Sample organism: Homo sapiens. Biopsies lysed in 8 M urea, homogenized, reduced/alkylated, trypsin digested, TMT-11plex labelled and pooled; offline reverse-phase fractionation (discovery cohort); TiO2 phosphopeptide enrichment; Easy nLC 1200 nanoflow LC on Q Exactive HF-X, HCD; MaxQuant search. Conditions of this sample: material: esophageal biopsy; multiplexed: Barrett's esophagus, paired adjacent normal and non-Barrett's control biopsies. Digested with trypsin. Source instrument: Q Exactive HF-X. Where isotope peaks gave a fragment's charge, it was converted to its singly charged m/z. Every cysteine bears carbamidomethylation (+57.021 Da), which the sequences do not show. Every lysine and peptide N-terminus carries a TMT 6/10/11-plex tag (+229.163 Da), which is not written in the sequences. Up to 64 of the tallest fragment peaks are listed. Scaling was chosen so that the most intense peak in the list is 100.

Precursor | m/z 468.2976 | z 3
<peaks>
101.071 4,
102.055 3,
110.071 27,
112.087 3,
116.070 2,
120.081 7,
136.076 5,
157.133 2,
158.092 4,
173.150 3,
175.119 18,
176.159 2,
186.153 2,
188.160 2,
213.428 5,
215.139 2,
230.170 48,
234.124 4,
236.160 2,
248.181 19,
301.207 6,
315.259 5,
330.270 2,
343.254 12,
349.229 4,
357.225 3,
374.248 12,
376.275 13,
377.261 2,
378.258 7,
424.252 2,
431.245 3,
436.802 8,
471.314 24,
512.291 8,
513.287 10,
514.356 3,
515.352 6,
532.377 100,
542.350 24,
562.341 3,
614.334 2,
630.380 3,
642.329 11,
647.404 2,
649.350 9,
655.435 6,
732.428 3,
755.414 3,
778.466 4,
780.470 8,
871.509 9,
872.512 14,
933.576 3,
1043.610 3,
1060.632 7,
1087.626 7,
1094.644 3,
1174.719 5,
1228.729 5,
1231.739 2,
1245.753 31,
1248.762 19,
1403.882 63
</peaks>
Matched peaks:
ion	m/z
y2	532.377
cleaved tag	230.170
b3	542.350
b2	471.314
y1	175.119
b1	343.254
b6	871.509
y7	1060.632
y2-NH3	515.352
b4	655.435
a1	315.259
Q immonium	101.071
y1-NH3	158.092
R-NH3 immonium	112.087
y3-NH3	630.380
y7-NH3	1043.610
a3	514.356
y3	647.404
Candidate: LQAITDKR (prob. 99%)
Modified residues: only the fixed ones
Calculated monoisotopic mass: 1401.8709 Da
Explained intensity: 43%
Bond coverage: 7 of 7
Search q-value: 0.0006
From protein: Palmdelphin (PALMD, Q9NP74)
Species: Homo sapiens
Neutral mass: 1401.871 Da